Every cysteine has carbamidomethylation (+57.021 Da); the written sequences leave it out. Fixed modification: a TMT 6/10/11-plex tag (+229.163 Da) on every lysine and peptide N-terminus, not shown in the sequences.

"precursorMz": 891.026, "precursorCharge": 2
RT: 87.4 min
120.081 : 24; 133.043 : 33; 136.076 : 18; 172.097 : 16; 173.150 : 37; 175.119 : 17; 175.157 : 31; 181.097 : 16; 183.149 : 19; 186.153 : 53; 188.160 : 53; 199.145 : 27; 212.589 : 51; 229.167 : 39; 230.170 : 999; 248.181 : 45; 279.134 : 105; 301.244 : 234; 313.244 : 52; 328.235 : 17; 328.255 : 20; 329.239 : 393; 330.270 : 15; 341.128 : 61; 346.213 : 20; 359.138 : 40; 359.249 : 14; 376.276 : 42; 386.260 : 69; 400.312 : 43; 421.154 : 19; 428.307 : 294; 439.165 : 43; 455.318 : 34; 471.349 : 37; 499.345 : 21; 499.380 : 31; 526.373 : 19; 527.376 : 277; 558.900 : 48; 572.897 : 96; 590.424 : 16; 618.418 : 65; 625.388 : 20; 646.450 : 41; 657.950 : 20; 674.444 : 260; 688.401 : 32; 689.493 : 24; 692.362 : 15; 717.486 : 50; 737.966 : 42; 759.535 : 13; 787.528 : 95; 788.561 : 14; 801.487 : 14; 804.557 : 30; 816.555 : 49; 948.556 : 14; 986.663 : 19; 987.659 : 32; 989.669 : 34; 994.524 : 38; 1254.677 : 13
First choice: VVVFIKPTCPY - 0.99
Modified residues: only the fixed ones
Chemical formula: C80[13C]8H139N15[15N]2O19S
Theoretical neutral mass: 1780.0363 Da
Intensity explained: 76%
Cleavages seen: 8 of 10
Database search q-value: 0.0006
Cleavage: one end was not made by the enzyme
Assignments:
whole tag	230.17
b1	329.24
b2	428.31
b3	527.38
b4	674.44
a1	301.24
y2	279.13
b6^2	572.90
b5	787.53
int. FIK	618.42
int. PTC-H2O	341.13
int. VFIK	717.49
a2	400.31
y3	439.17
a4	646.45
int. PTC	359.14
y6	994.52
int. IK	471.35
int. KP	455.32
C(cam) immonium	133.04
a3	499.38
int. VV	199.15
F immonium	120.08
int. VVF	346.21
y3-H2O	421.15
Y immonium	136.08
a5	759.54
y8	1254.68

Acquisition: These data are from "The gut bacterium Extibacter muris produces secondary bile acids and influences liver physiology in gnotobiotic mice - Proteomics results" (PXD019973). Sample source (organism): Mus musculus. Recorded for this sample: material: liver. Digestion of the proteins employed trypsin. Instrument | Q Exactive HF.